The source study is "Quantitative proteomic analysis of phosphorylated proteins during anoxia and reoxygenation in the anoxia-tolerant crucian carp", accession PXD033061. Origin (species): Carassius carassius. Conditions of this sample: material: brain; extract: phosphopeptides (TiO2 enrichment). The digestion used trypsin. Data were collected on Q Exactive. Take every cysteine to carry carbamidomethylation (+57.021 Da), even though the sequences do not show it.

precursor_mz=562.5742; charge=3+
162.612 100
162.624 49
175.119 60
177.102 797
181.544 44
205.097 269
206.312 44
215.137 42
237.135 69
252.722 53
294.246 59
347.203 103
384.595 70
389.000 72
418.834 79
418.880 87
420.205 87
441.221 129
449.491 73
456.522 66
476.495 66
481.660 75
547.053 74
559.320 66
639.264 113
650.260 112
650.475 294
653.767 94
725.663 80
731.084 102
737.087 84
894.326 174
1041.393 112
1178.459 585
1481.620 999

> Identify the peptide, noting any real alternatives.
GFGFVHFEDN[Deamidated]DSADK 95%

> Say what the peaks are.
a2 177.102; b2 205.097; int(VH) 237.135; y4 420.205; int(GFVH) 441.221; y11(2+) 639.264; y6 650.260; y8 894.326; y9 1041.393; y10 1178.459; y13 1481.620